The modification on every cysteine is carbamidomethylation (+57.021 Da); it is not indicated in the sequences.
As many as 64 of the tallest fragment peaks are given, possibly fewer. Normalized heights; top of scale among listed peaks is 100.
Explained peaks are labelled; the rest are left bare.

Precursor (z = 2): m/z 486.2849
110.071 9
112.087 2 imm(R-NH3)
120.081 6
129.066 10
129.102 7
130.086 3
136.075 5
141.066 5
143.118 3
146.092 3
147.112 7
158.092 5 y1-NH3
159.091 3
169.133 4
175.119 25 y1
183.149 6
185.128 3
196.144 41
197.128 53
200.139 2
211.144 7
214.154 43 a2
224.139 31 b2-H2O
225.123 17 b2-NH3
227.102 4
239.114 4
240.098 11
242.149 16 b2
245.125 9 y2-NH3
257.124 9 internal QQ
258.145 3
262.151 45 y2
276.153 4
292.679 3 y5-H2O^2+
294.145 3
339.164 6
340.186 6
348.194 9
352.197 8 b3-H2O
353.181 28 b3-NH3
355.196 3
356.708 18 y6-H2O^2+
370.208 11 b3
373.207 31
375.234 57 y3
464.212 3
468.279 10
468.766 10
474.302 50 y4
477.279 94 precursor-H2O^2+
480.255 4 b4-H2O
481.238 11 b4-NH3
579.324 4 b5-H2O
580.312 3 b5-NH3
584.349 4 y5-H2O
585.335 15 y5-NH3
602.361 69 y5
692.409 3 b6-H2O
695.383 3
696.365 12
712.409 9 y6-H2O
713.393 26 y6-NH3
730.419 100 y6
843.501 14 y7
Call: QLQQVISR (0.99)
Mods: none | Explained intensity: 71% | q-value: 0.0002 | Observed mass: 970.555 Da | Cleavage: one end was not made by the enzyme

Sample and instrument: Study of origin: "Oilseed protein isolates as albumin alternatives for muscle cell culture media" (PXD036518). Alkaline extraction (pH 12.5), acid precipitation (pH 4.5), resolubilization at pH 7.2, 3 kDa ultrafiltration; DTT/IAA, S-trap trypsin digestion; nanoLC C18 100-min gradient, Orbitrap Exploris 480 DDA. Conditions of this sample: organism: Brassica napus; material: rapeseed protein isolate; extract: alkaline extraction, acid precipitation, soluble at pH 7.2, ultrafiltration 3 kDa. The proteins had been digested by trypsin. Recorded with HCD fragmentation (instrument: Orbitrap Exploris 480).